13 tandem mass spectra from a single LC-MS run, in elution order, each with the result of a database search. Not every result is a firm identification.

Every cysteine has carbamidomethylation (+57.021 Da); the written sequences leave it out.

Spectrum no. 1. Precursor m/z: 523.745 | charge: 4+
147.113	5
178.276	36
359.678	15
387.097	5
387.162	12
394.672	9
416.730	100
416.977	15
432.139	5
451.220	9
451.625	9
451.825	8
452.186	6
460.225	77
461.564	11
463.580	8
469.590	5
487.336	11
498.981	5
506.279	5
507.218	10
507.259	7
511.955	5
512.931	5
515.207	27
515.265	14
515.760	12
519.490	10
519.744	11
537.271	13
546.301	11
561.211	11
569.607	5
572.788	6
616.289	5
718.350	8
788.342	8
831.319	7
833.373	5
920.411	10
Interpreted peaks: none
Ranking: unidentified
Neutral mass: 2090.951 Da

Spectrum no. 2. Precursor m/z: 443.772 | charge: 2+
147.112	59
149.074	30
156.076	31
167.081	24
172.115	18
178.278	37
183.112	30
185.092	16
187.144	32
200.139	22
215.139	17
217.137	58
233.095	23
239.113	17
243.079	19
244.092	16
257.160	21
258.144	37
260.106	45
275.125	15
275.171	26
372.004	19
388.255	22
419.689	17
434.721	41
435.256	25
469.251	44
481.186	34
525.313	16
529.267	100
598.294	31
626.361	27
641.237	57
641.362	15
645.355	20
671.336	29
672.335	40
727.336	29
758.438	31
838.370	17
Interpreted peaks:
ion	m/z
y1	147.11
y2	275.17
y3	388.26
y5	645.36
y6	758.44
y2-H2O	257.16
y2-NH3	258.14
parent-NH3(2+)	435.26
Ranking: {"KIQELQK": "likely, 65%", "KLQEAAVK": "unlikely, 10%"}
Neutral mass: 885.529 Da

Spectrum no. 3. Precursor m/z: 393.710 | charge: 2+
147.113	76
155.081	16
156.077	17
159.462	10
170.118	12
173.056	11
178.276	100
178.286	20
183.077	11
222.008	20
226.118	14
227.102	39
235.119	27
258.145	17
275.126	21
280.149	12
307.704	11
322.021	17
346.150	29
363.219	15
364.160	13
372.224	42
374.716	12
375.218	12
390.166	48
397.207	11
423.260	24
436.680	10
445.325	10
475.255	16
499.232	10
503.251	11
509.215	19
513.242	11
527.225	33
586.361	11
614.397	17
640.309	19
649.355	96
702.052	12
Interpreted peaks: none
Ranking: none found
Neutral mass: 785.405 Da

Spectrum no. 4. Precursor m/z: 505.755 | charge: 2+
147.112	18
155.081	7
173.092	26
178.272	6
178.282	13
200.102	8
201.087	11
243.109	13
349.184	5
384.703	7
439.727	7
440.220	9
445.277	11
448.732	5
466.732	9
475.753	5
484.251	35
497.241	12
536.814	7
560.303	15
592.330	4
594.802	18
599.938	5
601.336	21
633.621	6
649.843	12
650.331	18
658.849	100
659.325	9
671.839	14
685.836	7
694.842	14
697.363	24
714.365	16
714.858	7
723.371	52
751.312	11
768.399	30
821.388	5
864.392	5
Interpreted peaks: none
Ranking: none found
Neutral mass: 1009.495 Da

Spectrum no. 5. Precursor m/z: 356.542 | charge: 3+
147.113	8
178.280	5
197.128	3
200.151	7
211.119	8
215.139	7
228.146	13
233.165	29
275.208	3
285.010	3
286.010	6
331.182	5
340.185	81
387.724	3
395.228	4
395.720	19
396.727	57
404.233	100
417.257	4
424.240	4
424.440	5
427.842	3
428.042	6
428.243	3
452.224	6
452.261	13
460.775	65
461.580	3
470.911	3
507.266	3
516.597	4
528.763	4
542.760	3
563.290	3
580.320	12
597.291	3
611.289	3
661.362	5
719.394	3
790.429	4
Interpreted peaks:
ion	m/z
y1	147.11
y4	417.26
y5	580.32
y7(2+)	404.23
y8(2+)	460.78
y5-NH3	563.29
y6-NH3	719.39
y7-NH3	790.43
y7-NH3(2+)	395.72
y8-NH3(2+)	452.26
a2	233.17
internal AR-CO	200.15
internal AR	228.15
Ranking: {"FIARYGGRK": "probable, 95%"}
Elemental formula: C49H78N16O11; Protein's organism: Homo sapiens; Neutral mass: 1066.604 Da; Residues whose order the peaks leave open: A3-R4, G6-R8

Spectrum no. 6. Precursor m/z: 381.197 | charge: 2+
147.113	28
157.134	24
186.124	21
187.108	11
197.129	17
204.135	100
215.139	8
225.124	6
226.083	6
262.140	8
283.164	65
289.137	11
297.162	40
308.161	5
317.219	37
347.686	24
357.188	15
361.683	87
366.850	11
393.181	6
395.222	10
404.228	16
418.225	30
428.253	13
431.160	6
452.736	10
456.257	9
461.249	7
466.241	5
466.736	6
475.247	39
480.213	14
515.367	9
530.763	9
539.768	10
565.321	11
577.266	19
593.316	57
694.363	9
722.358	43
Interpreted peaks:
ion	m/z
y1	147.11
y2	262.14
y3	393.18
y4	480.21
y5	577.27
y5(2+)	289.14
a2	157.13
Ranking: {"ALPSMDK": "probable, 90%"}
Elemental formula: C32H56N8O11S; Protein's organism: Homo sapiens; Neutral mass: 760.379 Da; Residues whose order the peaks leave open: A1-L2

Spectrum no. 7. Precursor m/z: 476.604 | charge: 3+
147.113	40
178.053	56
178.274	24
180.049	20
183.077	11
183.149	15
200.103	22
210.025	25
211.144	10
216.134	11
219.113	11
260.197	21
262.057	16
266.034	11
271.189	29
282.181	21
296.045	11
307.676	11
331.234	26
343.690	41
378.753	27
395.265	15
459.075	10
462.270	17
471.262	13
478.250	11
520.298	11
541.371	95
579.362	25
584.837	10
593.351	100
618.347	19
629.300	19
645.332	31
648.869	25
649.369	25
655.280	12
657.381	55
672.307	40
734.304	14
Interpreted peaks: none
Ranking: no confident match
Neutral mass: 1426.790 Da

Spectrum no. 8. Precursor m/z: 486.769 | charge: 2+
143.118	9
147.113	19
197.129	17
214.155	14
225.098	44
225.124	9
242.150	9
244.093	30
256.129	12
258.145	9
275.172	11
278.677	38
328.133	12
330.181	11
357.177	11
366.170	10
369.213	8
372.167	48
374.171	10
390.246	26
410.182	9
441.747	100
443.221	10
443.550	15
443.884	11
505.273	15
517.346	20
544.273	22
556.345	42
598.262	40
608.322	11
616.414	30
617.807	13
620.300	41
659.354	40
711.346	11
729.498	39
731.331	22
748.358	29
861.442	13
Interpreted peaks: none
Ranking: unidentified
Neutral mass: 971.523 Da
Some peaks fit a peptide that may have been co-isolated: SHFPELQDDSRK (3+, m/z 486.90): y1 147.11, b2 225.10, b3 372.17, y3 390.25, y4 505.27, b5 598.26, y5 620.30, b6 711.35, y6 748.36, y7 861.44

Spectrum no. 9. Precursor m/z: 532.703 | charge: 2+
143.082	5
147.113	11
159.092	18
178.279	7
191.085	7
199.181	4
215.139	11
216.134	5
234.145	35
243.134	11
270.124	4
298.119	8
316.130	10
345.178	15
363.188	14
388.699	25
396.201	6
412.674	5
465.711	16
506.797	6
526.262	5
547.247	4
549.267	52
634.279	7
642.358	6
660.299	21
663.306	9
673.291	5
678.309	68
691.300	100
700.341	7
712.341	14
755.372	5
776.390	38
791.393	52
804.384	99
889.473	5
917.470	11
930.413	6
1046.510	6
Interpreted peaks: none
Ranking: no peptide assigned
Neutral mass: 1063.391 Da
Some peaks fit a peptide that may have been co-isolated: SERSSSGLLEWESK (3+, m/z 532.26): y1 147.11, y2 234.15, y3 363.19, b5 547.25, y4 549.27, b6 634.28, y5 678.31, b7 691.30, y6 791.39, b8 804.38, b9 917.47, b10 1046.51

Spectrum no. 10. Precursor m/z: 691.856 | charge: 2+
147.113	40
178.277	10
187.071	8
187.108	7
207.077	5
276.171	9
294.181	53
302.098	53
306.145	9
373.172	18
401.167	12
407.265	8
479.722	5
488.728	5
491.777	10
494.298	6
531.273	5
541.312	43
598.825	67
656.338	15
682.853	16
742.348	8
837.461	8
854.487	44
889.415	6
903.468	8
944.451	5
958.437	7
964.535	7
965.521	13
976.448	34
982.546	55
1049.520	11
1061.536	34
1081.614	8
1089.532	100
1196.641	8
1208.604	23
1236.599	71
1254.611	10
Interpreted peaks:
ion	m/z
y1	147.11
y2	294.18
y3	407.27
y8	1081.61
y8(2+)	541.31
y9	1196.64
y9(2+)	598.83
b2	187.07
b3	302.10
b8	976.45
b8(2+)	488.73
b9	1089.53
b10	1236.60
y2-H2O	276.17
b8-H2O	958.44
b8-H2O(2+)	479.72
a9	1061.54
a10	1208.60
parent-H2O(2+)	682.85
Ranking: {"EGDNRYLQLFK": "likely, 75%"}
Neutral mass: 1381.697 Da

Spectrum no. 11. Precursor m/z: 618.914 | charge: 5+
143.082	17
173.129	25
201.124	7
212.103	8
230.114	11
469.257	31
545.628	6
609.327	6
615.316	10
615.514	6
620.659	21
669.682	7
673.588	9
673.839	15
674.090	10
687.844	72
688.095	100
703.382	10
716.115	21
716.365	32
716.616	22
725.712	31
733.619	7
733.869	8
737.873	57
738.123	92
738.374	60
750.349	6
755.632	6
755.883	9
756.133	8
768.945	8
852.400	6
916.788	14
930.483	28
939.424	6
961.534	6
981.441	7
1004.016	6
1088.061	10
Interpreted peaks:
ion	m/z
y12(2+)	703.38
y12(3+)	469.26
y16(2+)	930.48
y16(3+)	620.66
y17(2+)	1004.02
y17(3+)	669.68
y19(2+)	1088.06
y19(3+)	725.71
y24(3+)	916.79
b2	143.08
b3	230.11
b3-H2O	212.10
parent-H2O(5+)	615.32
parent-NH3(5+)	615.51
Ranking: {"AASLGCNNKPAFPELDFRSGARVEELNK": "probable, 90%"}
Elemental formula: C133H212N40O43S; Neutral mass: 3089.534 Da; Residues whose order the peaks leave open: G5-K9, P10-A11, P13-D16, F17-K28

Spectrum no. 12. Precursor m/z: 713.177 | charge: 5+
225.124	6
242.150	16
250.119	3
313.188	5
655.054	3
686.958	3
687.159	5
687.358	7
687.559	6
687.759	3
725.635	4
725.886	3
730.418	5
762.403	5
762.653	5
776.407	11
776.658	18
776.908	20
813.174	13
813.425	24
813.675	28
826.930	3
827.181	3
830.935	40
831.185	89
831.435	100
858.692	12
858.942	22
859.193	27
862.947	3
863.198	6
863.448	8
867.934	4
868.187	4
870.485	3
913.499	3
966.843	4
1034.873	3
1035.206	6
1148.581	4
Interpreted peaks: none
Ranking: no confident match
Neutral mass: 3560.849 Da

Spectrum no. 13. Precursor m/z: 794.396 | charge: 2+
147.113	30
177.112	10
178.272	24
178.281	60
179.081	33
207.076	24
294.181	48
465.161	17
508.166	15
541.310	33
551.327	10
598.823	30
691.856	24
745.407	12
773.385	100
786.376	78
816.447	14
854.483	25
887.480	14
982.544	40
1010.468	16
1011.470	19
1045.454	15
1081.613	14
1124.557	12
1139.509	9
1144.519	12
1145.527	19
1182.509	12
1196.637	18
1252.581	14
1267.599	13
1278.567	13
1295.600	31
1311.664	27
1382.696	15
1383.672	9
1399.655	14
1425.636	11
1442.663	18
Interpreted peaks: none
Ranking: no reliable match
Neutral mass: 1586.777 Da

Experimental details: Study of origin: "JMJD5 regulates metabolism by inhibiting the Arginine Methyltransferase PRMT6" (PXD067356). Species listed for the study: Homo sapiens and Mus musculus. Digestion enzyme: trypsin. Instrument = Orbitrap Fusion Lumos; fragmentation = HCD.